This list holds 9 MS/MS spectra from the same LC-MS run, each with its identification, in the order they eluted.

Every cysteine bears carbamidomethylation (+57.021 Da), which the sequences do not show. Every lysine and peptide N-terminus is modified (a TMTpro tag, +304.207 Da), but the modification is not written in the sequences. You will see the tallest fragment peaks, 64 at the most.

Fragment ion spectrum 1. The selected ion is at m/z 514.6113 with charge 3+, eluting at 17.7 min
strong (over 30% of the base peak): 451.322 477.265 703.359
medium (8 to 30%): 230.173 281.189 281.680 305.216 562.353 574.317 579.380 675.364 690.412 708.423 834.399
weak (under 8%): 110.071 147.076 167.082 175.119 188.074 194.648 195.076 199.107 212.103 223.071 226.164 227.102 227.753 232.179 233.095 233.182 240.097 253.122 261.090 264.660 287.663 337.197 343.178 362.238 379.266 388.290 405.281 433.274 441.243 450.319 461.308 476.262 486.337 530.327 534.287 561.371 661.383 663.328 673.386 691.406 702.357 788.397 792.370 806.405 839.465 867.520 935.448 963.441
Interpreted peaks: int. PE-28 at 199.107, y1^2+ at 226.164, int. PE at 227.102, int. EM-28 at 233.095, int. EM at 261.090, y2-17^2+ at 281.680, intact tag at 305.216, b1 at 362.238, y1 at 451.322, b2 at 477.265, y2-18 at 561.371, y2-17 at 562.353, b3 at 574.317, y2 at 579.380, a4 at 675.364, y3-18 at 690.412, b4 at 703.359, y3 at 708.423, a5 at 806.405, b5 at 834.399, y4 at 839.465, a6 at 935.448, b6 at 963.441
Ranked matches:
#1 GDPEMEQK [near certain]
Error: +4.4 ppm
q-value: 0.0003

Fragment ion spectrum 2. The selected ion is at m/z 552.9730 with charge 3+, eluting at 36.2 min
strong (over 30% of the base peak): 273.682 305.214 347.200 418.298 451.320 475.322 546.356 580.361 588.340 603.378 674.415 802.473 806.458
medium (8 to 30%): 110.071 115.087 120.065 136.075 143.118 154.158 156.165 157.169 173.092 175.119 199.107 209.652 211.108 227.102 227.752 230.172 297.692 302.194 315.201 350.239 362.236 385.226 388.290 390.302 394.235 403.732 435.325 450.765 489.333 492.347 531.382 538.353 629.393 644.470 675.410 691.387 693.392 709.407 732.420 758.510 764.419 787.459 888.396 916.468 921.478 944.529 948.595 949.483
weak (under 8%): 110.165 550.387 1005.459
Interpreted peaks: intact tag at 305.214, a1 at 390.302, y4^2+ at 403.732, b1 at 418.298, y1 at 451.320, b2 at 546.356, y2 at 580.361, b3-64 at 629.393, y3-18 at 691.387, b3 at 693.392, y3 at 709.407, b5-64 at 787.459, y4 at 806.458
Ranked matches:
#1 LQM[+15.9949]ASPEEK [near certain]
Error: -4.7 ppm
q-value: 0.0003

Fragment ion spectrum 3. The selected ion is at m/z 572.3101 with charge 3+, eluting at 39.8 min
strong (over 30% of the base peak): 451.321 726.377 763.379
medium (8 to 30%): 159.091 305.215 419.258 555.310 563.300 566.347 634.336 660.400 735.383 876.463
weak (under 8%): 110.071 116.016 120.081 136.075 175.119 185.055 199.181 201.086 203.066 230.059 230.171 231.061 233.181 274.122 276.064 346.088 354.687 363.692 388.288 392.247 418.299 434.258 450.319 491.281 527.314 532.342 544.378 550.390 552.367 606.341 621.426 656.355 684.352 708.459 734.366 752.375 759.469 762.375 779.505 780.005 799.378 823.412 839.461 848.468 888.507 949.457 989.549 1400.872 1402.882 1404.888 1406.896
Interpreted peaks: int. EA at 201.086, int. IC at 274.122, int. CD at 276.064, intact tag at 305.215, y3-18^2+ at 354.687, y3^2+ at 363.692, b1 at 434.258, y1 at 451.321, b2 at 563.300, y2 at 566.347, a3 at 606.341, b3 at 634.336, y3 at 726.377, a4 at 735.383, b4 at 763.379, y4 at 839.461, a5 at 848.468, b5 at 876.463, b6 at 989.549
Ranked matches:
#1 EEAEIICDK [near certain]
Error: -1.1 ppm
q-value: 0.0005

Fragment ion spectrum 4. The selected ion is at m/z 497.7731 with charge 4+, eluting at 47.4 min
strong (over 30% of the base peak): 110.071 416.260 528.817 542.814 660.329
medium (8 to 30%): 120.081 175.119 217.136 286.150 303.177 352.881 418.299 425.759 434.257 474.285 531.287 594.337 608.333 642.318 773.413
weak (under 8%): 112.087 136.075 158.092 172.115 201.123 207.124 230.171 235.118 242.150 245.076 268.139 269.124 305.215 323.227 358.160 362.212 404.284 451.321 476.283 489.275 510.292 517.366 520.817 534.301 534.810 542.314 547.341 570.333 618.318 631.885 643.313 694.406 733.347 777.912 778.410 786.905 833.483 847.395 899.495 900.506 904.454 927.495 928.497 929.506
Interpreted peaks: Imm-H at 110.071, Imm-R-17 at 112.087, Imm-F at 120.081, y1-17 at 158.092, y1 at 175.119, int. PH-28 at 207.124, int. PH at 235.118, int. IQ at 242.150, int. ED at 245.076, y2-17 at 286.150, y2 at 303.177, intact tag at 305.215, int. IED at 358.160, b6^3+ at 362.212, y3 at 416.260, b4^2+ at 425.759, b1 at 434.257, b5^2+ at 474.285, y4 at 531.287, b6-17^2+ at 534.301, b6^2+ at 542.814, b2 at 547.341, b7^2+ at 608.333, y5-18 at 642.318, y5 at 660.329, b3 at 694.406, y6 at 773.413, y12^2+ at 777.912, y12^2+ isotope at 778.410, b10^2+ at 786.905, b4-17 at 833.483, y7 at 904.454
Ranked matches:
#1 ELFRPHMIEDIQR [near certain]
Error: -0.1 ppm
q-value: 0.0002

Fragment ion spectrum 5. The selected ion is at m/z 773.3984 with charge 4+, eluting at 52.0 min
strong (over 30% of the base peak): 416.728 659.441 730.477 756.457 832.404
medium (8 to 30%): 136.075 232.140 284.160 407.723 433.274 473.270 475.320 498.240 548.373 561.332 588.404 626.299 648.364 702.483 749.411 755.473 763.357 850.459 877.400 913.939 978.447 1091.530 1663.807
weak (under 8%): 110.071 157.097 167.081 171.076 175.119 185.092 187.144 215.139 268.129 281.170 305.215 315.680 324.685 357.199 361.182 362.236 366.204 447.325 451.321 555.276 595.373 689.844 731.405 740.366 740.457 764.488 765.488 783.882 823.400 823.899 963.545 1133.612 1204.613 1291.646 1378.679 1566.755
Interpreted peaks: Imm-H at 110.071, Imm-Y at 136.075, y1 at 175.119, y2 at 232.140, intact tag at 305.215, y3 at 361.182, b1 at 433.274, y4 at 498.240, y15^3+ at 555.276, b2 at 561.332, y5 at 626.299, b3 at 648.364, y12^2+ at 689.844, b4-18 at 731.405, y13^2+ at 740.366, b4 at 749.411, y6 at 763.357, y14^2+ at 783.882, y15-18^2+ at 823.400, y15-17^2+ at 823.899, y15^2+ at 832.404, b5 at 850.459, y7 at 877.400, y16^2+ at 913.939, b6 at 963.545, y8 at 978.447, y9 at 1091.530, b8-18 at 1133.612, y10 at 1204.613, y11 at 1291.646, y12 at 1378.679, y14 at 1566.755, y15 at 1663.807
Ranked matches:
#1 QQSTTLSTLYPSTSSLLTNHQHEGR [near certain]
Error: -1.9 ppm
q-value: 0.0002

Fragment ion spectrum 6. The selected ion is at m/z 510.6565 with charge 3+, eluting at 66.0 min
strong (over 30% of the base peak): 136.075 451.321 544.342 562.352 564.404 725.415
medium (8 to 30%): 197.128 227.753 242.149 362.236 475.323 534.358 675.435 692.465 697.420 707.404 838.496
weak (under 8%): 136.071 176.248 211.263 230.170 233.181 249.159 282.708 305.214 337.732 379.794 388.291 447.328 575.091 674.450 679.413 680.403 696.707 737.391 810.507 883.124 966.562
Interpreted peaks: Imm-Y at 136.075, int. LQ at 242.149, y2^2+ at 282.708, intact tag at 305.214, b1 at 362.236, a2 at 447.328, y1 at 451.321, b2 at 475.323, a3 at 534.358, b3-18 at 544.342, b3 at 562.352, y2 at 564.404, y3-18 at 674.450, y3-17 at 675.435, y3 at 692.465, a4 at 697.420, b4-18 at 707.404, b4 at 725.415, a5 at 810.507, b5 at 838.496, b6 at 966.562
Ranked matches:
#1 GLSYLQLK [near certain]
Error: +0.2 ppm
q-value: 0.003

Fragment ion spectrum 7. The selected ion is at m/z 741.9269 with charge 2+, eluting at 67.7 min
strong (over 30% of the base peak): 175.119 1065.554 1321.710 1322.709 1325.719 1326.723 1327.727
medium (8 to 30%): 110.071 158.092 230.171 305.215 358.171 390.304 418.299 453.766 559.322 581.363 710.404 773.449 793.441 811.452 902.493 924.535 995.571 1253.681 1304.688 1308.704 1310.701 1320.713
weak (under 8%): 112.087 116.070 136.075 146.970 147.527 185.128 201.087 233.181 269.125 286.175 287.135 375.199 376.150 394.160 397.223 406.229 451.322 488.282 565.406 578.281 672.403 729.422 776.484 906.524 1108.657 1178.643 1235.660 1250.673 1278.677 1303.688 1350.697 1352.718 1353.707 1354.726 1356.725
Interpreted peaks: Imm-R-17 at 112.087, Imm-Y at 136.075, y1-17 at 158.092, y1 at 175.119, int. TLA at 286.175, y2-17 at 287.135, intact tag at 305.215, y3-17 at 358.171, y3 at 375.199, int. YET-18 at 376.150, a1 at 390.304, int. YET at 394.160, b1 at 418.299, y4 at 488.282, y5 at 559.322, b2 at 581.363, y6 at 672.403, b3 at 710.404, y7 at 773.449, b4-18 at 793.441, b4 at 811.452, y8 at 902.493, b5-18 at 906.524, b5 at 924.535, b6 at 995.571, y9 at 1065.554, b7 at 1108.657
Ranked matches:
#1 IYETLALAER [near certain]
Error: -1.5 ppm
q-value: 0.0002

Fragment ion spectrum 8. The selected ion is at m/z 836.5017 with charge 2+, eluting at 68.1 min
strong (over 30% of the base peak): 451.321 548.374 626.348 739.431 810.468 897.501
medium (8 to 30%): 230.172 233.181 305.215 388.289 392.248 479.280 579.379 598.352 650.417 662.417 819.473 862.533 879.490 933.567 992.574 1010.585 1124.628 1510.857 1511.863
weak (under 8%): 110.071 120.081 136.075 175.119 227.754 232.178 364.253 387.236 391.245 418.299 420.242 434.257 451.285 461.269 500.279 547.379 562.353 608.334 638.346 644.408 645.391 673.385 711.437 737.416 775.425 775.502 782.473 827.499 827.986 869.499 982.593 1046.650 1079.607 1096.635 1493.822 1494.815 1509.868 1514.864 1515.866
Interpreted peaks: Imm-F at 120.081, intact tag at 305.215, a1 at 364.253, b1 at 392.248, a2 at 451.285, y1 at 451.321, b2-18 at 461.269, b2 at 479.280, y2 at 548.374, a3 at 598.352, b3-18 at 608.334, b3 at 626.348, y3-18 at 644.408, y3-17 at 645.391, y3 at 662.417, a4 at 711.437, b4 at 739.431, y4 at 775.502, a5 at 782.473, b5 at 810.468, prec-18^2+ at 827.499, prec-17^2+ at 827.986, y5 at 862.533, b6-18 at 879.490, b6 at 897.501, y6 at 933.567, a7 at 982.593, b7-18 at 992.574, b7 at 1010.585, y7 at 1046.650, a8 at 1096.635, b8 at 1124.628
Ranked matches:
#1 SSFLASLNPK [near certain]
Error: +2.1 ppm
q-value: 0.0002

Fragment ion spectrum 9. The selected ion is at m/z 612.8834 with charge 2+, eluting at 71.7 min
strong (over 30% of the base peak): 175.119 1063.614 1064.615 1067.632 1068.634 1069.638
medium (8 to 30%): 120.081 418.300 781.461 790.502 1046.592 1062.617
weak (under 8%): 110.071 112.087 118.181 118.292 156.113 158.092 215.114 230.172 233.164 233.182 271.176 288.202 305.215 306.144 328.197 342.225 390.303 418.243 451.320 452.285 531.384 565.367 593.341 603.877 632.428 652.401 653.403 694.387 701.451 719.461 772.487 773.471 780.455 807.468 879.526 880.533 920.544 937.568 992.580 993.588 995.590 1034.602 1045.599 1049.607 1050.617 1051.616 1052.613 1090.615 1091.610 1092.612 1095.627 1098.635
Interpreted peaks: Imm-R-17 at 112.087, Imm-F at 120.081, y1-17 at 158.092, y1 at 175.119, y2-17 at 271.176, y2 at 288.202, intact tag at 305.215, int. SAF at 306.144, a1 at 390.303, y3-17 at 418.243, b1 at 418.300, b2 at 531.384, y5 at 593.341, prec-18^2+ at 603.877, b3 at 632.428, y6 at 694.387, b4-18 at 701.451, b4 at 719.461, b5-18 at 772.487, b5 at 790.502, y7 at 807.468, b6 at 937.568
Ranked matches:
#1 LLTSAFIR [near certain]
Error: -3.3 ppm
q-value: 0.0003

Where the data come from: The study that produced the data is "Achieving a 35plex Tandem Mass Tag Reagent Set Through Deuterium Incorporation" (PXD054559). Sample: Homo sapiens. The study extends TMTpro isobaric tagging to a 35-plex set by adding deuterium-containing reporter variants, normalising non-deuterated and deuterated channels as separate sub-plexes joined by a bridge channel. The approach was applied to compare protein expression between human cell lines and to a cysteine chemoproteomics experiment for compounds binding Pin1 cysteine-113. Proteins were cut into peptides with trypsin. The peptide ions were fragmented by HCD.